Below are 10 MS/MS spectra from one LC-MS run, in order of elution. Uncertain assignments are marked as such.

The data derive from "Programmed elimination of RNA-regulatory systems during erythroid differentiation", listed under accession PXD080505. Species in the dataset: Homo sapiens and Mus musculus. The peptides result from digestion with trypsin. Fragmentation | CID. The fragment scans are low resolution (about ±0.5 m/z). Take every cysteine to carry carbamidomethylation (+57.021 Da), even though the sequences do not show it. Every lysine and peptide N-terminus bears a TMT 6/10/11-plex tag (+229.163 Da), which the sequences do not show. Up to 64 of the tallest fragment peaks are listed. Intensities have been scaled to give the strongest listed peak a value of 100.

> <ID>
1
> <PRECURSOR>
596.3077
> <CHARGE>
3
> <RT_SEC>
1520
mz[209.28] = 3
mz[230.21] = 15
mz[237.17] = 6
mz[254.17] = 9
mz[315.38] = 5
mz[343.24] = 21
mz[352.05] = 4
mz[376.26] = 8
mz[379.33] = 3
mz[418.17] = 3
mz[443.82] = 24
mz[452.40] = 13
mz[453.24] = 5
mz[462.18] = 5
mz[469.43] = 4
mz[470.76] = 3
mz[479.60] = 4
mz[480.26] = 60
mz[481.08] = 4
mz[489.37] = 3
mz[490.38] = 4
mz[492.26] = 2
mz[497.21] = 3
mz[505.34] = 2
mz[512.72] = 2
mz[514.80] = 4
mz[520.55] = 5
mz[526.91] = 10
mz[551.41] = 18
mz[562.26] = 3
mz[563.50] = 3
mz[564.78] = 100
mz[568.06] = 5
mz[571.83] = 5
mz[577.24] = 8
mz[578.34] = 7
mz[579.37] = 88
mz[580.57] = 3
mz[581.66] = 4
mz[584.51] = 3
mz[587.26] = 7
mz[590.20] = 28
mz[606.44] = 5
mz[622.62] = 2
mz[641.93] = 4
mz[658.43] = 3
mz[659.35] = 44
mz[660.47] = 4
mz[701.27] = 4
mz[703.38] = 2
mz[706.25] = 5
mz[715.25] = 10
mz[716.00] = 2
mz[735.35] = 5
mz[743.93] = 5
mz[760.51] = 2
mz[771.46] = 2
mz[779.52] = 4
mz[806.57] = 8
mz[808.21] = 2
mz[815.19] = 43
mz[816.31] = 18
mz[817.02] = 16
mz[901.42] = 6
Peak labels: 376.26 = y1 +K, 505.34 = y2 +E, 606.44 = y3 +T, 735.35 = y4 +E, 443.82 = y5(2+) +E(na), 564.78 = y7(2+) +IE, 743.93 = y11(2+), 659.35 = b5, 901.42 = b7 +IE, 526.91 = b8(2+) +E(na), 590.20 = prec-H2O(3+), 660.47 = b5 isotope
Best candidate: ASGVDIEEETEK, carrying a sodium ion in place of a proton (+21.982 Da) at an undetermined site (90%)

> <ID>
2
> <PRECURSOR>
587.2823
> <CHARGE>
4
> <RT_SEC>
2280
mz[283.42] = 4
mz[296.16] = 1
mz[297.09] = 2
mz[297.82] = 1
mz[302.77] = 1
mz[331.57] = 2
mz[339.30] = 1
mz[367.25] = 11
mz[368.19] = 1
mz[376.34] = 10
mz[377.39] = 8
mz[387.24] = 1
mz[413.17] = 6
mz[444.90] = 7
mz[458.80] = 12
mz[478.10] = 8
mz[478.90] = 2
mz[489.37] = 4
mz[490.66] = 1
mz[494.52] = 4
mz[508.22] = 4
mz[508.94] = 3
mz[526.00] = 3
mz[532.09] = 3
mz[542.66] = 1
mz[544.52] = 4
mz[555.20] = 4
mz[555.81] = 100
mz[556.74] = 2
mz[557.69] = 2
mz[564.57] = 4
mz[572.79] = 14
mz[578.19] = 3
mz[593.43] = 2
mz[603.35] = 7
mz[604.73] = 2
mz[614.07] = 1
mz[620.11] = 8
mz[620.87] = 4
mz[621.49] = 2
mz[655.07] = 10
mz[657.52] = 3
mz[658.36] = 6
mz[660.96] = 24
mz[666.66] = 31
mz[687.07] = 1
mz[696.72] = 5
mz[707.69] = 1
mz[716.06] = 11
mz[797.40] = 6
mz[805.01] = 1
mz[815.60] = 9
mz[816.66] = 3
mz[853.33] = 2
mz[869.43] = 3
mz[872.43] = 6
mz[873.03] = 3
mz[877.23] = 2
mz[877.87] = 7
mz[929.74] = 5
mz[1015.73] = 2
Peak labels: 376.34 = y1 +K, 489.37 = y2 +L, 603.35 = y3 +N, 666.66 = y9(2+), 716.06 = y10(2+) +V, 797.40 = y11(2+) +Y, 367.25 = b1 +H, 593.43 = b3 +PE, 458.80 = b5(2+) +CY, 815.60 = b11(2+), 872.43 = b12(2+) +I, 368.19 = b1 isotope
Best candidate: HPECYVCTDCGINLK with a sodium ion in place of a proton (+21.982 Da) (unlocalised) (90%)

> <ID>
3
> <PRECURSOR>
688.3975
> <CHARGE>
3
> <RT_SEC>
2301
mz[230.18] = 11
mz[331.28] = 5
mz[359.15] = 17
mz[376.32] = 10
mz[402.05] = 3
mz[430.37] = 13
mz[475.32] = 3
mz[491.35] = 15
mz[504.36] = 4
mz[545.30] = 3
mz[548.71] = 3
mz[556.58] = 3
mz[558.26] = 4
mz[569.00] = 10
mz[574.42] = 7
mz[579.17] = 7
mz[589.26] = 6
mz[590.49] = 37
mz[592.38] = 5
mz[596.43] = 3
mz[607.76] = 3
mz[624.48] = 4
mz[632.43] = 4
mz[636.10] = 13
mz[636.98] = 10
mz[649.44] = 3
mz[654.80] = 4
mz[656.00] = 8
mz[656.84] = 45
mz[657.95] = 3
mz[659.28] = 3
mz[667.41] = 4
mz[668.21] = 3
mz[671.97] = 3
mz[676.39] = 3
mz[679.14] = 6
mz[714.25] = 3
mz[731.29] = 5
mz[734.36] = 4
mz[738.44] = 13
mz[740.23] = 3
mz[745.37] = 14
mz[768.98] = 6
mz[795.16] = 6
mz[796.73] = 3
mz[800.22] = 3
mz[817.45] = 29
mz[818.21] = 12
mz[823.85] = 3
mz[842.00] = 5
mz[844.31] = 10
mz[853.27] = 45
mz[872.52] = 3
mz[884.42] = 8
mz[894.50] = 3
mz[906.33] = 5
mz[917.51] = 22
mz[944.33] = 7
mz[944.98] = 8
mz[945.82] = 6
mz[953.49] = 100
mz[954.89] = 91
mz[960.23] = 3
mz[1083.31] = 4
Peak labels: 376.32 = y1 +K, 475.32 = y2 +V, 574.42 = y3 +V, 768.98 = y9(2+), 817.45 = y10(2+) +P, 853.27 = y11(2+) +A, 569.00 = y11(3+), 359.15 = b1 +E, 430.37 = b2 +A, 624.48 = b4 +PP, 906.33 = b6 +ME(na), 632.43 = b7(2+) +K, 745.37 = b9(2+) +PE, 795.16 = b10(2+) +V, 331.28 = a1, 844.31 = b11(2+) or y11-H2O(2+)
Best candidate: EAPPMEKPEVVK with a sodium ion in place of a proton (+21.982 Da); the site is not settled (90%)

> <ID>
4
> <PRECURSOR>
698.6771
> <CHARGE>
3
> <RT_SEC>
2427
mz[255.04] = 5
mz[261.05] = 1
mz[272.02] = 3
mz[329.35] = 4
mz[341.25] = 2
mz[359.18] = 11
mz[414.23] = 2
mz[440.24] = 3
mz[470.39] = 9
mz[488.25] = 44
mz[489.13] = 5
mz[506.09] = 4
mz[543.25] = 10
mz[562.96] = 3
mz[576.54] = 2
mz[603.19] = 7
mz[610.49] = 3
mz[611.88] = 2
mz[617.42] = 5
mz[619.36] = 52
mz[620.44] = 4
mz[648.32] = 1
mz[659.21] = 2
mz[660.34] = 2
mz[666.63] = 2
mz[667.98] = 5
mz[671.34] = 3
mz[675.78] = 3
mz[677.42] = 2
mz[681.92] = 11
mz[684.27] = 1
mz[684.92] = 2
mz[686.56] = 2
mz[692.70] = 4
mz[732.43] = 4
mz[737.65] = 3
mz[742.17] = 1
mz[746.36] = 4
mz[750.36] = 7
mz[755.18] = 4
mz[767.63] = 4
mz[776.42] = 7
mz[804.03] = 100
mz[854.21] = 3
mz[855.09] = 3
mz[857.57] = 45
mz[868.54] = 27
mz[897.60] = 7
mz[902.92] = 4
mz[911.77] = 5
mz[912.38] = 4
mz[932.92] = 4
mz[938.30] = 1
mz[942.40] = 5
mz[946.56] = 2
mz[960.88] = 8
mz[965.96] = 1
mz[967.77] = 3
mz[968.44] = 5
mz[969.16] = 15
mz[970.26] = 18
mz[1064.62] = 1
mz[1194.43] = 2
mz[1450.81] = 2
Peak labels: 359.18 = y3 +SPR, 488.25 = y4 +E, 603.19 = y5 +D, 506.09 = y8(2+) +QE(na)E, 619.36 = y10(2+) +LL, 776.42 = y13(2+) +QAD, 897.60 = y15(2+) +IE, 414.23 = b2 +AI, 543.25 = b3 +E, 671.34 = b4 +Q, 857.57 = b6 +AD, 681.92 = b10(2+), 746.36 = b11(2+) +E, 804.03 = b12(2+) +D, 868.54 = b13(2+) +E, 902.92 = b14-H2O(2+), 489.13 = y4 isotope
Best candidate: AIEQADLLQEEDESPR with a sodium ion in place of a proton (+21.982 Da) (unlocalised) (90%)

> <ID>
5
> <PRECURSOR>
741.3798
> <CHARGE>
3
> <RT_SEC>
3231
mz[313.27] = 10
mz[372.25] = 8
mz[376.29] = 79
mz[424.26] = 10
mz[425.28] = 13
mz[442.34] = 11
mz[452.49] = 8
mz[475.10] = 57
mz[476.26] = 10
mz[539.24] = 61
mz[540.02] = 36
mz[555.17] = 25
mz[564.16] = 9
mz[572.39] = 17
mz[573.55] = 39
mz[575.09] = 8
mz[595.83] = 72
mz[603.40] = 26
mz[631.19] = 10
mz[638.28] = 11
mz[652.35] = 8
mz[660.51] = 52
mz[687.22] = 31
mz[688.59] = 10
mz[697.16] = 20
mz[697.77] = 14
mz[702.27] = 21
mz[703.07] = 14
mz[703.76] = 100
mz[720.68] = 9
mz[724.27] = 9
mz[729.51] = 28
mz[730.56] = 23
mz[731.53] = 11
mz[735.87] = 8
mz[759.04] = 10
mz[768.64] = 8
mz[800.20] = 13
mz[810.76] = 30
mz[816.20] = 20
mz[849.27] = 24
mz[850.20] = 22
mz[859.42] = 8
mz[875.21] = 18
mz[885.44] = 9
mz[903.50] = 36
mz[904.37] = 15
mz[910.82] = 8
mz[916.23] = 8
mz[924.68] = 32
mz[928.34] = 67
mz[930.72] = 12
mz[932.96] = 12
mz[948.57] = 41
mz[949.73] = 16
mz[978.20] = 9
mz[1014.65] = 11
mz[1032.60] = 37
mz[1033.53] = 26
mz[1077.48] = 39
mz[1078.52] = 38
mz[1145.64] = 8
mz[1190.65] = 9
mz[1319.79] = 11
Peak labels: 376.29 = y1 +K, 475.10 = y2 +V, 572.39 = y3 +D(-h2o), 816.20 = y5 +ED, 903.50 = y6 +S, 1032.60 = y7 +E, 1145.64 = y8 +L, 573.55 = y8(2+), 638.28 = y9(2+) +E, 932.96 = y15(2+), 631.19 = b4, 702.27 = b5 +A, 849.27 = b6 +F, 948.57 = b7 +V, 1077.48 = b8 +E, 539.24 = b8(2+), 1190.65 = b9 +L, 595.83 = b9(2+), 1319.79 = b10 +E, 660.51 = b10(2+), 703.76 = b11(2+) +S, 768.64 = b12(2+) +E, 885.44 = y6-H2O, 687.22 = y4 or y10(2+), 476.26 = y2 isotope, 904.37 = y6 isotope, 949.73 = b7 isotope, 1033.53 = y7 isotope
Best candidate: QSGEAFVELESEDD(-h2o)VK (80%); else QSGEAFVELESED(-h2o)DVK (10%)
Too few site-determining ions to place the modification firmly.

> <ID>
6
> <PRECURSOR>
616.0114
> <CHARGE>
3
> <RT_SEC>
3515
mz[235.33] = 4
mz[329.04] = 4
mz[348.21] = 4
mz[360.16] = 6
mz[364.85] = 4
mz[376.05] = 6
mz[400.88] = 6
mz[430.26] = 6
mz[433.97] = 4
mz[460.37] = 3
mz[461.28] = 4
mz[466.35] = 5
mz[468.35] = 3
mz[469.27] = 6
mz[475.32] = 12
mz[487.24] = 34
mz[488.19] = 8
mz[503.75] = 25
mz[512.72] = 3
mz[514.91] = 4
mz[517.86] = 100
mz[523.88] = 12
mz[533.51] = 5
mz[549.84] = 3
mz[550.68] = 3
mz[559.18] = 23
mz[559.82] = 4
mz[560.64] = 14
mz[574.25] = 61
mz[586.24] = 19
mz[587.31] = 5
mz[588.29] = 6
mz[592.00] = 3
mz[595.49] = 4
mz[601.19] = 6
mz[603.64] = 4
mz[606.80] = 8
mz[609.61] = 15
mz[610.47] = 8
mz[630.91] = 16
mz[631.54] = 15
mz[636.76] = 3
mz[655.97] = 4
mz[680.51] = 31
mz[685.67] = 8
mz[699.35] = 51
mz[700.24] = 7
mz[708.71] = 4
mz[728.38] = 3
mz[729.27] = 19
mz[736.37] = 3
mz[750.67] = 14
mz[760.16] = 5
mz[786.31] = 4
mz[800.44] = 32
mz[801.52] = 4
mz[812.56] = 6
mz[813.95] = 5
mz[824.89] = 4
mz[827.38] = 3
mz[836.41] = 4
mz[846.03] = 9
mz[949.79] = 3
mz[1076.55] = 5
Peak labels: 329.04 = y3 +PGR, 430.26 = y4 +T, 487.24 = y5 +G, 586.24 = y6 +V, 699.35 = y7 +I, 812.56 = y8 +I, 475.32 = y9(2+) +H, 523.88 = y10(2+) +P, 559.18 = y11(2+) +A, 729.27 = b4, 800.44 = b5 +A, 517.86 = b7(2+) +PH, 574.25 = b8(2+) +I, 630.91 = b9(2+) +I, 680.51 = b10(2+) +V, 836.41 = b14(2+), 469.27 = y5-H2O, 750.67 = b12-H2O(2+) or b12-NH3(2+), 488.19 = y5 isotope, 587.31 = y6 isotope, 700.24 = y7 isotope, 801.52 = b5 isotope
Best candidate: LQM(ox)E(-h2o)APHIIVGTPGR (85%); else other (15%)
Molecular formula: C79[13C]4H137N22[15N]O22S
Bond coverage: 10 of 14
Residues whose order the peaks leave open: L1-E4, P13-G14

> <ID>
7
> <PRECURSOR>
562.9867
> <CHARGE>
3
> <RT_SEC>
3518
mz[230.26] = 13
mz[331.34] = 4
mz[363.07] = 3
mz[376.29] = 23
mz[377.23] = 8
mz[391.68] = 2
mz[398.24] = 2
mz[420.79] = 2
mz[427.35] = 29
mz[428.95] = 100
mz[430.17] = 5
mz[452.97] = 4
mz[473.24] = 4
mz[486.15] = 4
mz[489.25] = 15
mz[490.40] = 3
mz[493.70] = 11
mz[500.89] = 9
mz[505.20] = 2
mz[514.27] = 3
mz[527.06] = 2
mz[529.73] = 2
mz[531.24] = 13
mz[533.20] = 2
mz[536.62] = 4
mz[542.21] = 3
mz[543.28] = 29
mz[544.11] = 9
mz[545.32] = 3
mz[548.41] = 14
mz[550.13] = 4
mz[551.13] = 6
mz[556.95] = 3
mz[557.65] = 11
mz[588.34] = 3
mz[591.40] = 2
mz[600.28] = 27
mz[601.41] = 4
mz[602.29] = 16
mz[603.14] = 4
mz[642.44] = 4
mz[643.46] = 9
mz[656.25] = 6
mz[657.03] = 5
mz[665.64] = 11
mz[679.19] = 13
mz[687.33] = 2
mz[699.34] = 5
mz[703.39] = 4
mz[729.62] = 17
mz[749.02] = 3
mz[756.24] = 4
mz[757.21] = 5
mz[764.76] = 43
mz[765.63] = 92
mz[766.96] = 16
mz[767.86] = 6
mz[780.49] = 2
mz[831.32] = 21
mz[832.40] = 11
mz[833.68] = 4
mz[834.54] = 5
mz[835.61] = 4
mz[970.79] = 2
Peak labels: 376.29 = y1 +K, 489.25 = y2 +L, 588.34 = y3 +V, 687.33 = y4 +V, 834.54 = y5 +F, 543.28 = y7(2+) +ND(na), 643.46 = y9(2+) +AE, 679.19 = y10(2+) +A, 331.34 = b1 +T, 473.24 = b3 +AA, 602.29 = b4 +E, 427.35 = b6(2+) +ND(na), 500.89 = b7(2+) +F, 600.28 = b9(2+) +VV, 377.23 = y1 isotope, 490.40 = y2 isotope, 603.14 = b4 isotope
Best candidate: TAAENDFVVLK with a sodium ion in place of a proton (+21.982 Da) (unlocalised) (90%)

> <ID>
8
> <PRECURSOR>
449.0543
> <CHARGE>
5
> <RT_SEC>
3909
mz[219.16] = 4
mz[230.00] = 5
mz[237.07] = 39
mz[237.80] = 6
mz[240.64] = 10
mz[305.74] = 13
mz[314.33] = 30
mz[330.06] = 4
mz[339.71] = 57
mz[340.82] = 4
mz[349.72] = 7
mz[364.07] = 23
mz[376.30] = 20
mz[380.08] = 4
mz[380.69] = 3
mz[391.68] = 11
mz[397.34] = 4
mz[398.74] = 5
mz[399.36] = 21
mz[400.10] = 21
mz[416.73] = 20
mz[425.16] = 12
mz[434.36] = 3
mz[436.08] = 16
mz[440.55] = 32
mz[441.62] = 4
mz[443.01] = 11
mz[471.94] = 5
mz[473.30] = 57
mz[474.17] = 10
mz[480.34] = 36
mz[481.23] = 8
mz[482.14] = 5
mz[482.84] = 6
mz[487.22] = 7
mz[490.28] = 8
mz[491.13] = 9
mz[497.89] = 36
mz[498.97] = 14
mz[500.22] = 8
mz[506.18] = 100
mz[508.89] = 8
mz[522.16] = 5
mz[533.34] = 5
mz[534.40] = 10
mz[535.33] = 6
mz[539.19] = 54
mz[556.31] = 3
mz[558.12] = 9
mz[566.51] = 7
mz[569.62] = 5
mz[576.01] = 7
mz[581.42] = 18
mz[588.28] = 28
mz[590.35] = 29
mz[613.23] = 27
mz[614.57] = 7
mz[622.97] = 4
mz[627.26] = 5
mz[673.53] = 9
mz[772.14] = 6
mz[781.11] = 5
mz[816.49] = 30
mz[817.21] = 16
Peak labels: nothing assigned
Best candidate: no peptide assigned

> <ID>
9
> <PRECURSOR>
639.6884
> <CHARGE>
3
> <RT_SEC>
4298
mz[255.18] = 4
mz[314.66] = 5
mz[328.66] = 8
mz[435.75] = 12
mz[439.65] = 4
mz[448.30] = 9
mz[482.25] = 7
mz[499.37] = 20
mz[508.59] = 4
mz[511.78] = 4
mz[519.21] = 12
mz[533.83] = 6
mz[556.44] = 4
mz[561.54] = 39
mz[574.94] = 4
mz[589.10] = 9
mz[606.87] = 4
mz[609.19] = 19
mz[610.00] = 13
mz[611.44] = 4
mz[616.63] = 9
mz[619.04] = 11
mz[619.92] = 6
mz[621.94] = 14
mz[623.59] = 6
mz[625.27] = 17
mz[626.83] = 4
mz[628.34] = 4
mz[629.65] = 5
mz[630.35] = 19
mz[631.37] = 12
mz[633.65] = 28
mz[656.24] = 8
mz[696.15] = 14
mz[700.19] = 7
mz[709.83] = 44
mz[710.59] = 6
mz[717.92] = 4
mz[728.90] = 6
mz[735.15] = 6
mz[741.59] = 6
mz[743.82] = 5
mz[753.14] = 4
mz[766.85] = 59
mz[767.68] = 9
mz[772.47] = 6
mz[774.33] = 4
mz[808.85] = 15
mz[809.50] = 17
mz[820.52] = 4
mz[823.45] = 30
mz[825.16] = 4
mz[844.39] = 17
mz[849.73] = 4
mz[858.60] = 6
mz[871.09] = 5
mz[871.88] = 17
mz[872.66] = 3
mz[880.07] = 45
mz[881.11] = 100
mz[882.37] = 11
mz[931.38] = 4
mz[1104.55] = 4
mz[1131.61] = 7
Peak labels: nothing assigned
Best candidate: unknown

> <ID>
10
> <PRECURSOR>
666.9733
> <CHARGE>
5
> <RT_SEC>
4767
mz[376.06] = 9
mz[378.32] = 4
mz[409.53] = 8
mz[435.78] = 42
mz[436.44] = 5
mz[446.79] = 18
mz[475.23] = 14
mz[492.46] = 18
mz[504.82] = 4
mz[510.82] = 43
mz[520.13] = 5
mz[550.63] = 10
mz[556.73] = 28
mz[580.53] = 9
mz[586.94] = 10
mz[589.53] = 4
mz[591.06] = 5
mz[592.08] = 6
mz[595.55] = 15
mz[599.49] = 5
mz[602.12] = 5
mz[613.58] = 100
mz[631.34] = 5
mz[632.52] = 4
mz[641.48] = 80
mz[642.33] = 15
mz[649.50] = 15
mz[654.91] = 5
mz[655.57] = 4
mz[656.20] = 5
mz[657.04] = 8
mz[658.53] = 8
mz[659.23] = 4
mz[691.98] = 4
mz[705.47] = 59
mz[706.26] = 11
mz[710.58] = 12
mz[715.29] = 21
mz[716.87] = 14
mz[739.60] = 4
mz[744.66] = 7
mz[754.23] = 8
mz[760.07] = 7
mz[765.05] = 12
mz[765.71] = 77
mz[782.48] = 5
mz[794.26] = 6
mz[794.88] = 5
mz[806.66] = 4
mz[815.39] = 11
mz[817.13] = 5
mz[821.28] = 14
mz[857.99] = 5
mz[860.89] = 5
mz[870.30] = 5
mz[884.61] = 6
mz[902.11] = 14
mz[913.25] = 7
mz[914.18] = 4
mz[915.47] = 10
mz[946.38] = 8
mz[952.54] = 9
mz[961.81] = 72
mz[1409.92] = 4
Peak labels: 376.06 = y1 +K, 475.23 = y2 +V, 716.87 = y10(2+), 765.71 = y11(2+) +P, 884.61 = y13(2+) +TH, 913.25 = y14(2+) +G, 961.81 = y15(2+) +P, 641.48 = y15(3+), 821.28 = y20(3+), 915.47 = y23(3+) +PAD, 378.32 = b3(2+) +KPA, 435.78 = b4(2+) +D, 492.46 = b5(2+) +L, 613.58 = b7(2+) +QN, 1409.92 = b9 +LA, 705.47 = b9(2+), 782.48 = b11(2+) +PG, 715.29 = b16(3+), 952.54 = y15-H2O(2+), 556.73 = b6(2+) or y12(3+)
Best candidate: KPADLQNLAPGTHPPFITFNSEVK with a sodium ion in place of a proton (+21.982 Da) (unlocalised) (90%)